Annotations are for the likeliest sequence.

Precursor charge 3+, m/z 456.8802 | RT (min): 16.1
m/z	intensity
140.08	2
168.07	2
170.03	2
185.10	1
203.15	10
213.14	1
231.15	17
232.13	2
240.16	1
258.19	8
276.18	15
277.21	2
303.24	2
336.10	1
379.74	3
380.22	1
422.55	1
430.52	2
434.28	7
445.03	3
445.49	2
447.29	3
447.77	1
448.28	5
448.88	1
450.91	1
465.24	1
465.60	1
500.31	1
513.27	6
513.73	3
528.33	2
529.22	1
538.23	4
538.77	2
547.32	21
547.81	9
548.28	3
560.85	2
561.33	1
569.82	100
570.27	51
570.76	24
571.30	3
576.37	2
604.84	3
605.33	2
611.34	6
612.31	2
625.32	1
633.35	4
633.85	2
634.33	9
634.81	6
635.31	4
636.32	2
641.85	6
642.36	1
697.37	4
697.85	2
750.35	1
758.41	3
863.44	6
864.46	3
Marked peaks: a2 (203.15), b2 (231.15), y2-H2O (258.19), y2 (276.18), b6 2+ (379.74), y4 (448.28), y8 2+ (513.27), b9 2+ (547.32), y9 2+ (569.82), y10 2+ (634.33), b6 (758.41)
Rank 1: TEIREEYGDEK
ID confidence: 99%
Elemental formula: C57H89N15O24
Calculated mass: 1367.6205 Da
Precursor mass error: -1.3 ppm
Protein match: 2,3-bisphosphoglycerate-dependent phosphoglycerate mutase (gpmA, B7GUR7)
Protein positions: 100-110
Species: Bifidobacterium longum
Order taken from the database: R4-E6, G8-D9, E10-K11

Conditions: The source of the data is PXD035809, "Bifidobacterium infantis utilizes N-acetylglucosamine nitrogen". Species in the dataset: Bifidobacterium longum subsp. infantis and Bifidobacterium longum subsp. infantis ATCC 15697 = JCM 1222 = DSM 20088. Protease for the digest: trypsin. Which instrument? Orbitrap Fusion. Low-resolution MS/MS; allow 0.5 m/z on fragment masses.